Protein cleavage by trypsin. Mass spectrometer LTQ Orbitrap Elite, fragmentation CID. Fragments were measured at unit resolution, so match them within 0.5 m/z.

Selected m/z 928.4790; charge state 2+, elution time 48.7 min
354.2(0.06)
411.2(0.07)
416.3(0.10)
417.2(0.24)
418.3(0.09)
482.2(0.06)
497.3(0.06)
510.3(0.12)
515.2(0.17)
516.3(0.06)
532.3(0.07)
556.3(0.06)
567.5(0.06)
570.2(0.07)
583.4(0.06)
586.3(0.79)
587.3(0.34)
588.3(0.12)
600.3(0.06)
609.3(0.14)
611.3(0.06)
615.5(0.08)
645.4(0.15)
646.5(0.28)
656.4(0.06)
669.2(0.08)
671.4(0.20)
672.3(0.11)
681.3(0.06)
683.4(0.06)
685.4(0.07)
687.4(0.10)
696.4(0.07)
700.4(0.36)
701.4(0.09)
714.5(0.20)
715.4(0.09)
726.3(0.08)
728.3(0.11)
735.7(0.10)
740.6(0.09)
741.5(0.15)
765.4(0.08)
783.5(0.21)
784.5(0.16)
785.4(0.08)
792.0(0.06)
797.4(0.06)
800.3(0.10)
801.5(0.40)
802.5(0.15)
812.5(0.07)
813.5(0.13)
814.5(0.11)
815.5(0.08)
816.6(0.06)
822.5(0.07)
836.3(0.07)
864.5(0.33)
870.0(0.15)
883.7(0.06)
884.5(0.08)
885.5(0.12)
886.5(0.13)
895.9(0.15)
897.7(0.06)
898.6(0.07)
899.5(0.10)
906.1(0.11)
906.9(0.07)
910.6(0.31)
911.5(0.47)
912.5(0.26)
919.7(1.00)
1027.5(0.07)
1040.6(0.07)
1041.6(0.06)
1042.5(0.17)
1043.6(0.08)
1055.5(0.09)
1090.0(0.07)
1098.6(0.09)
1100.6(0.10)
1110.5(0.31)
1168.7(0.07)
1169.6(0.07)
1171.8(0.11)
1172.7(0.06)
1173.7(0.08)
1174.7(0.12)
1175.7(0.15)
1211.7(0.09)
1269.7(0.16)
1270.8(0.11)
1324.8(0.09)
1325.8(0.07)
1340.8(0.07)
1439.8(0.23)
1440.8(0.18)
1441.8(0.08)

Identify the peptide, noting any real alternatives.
{"WAQELLAQDIRDNQR": 0.99}

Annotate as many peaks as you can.
417.2 is y3 | 418.3 is y3 isotope | 497.3 is b4-H2O | 515.2 is b4 | 516.3 is b4 isotope | 532.3 is y4 | 600.3 is a5 | 611.3 is b5-NH3 | 671.4 is y11++ or y5-NH3 | 741.5 is b6 | 783.5 is y6-H2O | 801.5 is y6 | 802.5 is y6 isotope | 812.5 is b7 | 899.5 is y7-NH3 | 919.7 is prec-H2O++ | 1055.5 is b9 | 1098.6 is y9-NH3 | 1168.7 is b10 | 1324.8 is b11 | 1325.8 is b11 isotope | 1439.8 is b12 | 1440.8 is b12 isotope

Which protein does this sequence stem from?
Methylthioribose-1-phosphate isomerase (mtnA, A0A1E7YL83), residues 124 to 138.

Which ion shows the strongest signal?
m/z 919.7 is identified as prec-H2O++, representing the whole peptide after loss of water.

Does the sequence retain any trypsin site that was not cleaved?
1, namely after R11.

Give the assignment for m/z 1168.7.
m/z 1168.7 is identified as b10, representing the first 10 residues (WAQELLAQDI), charge 1+.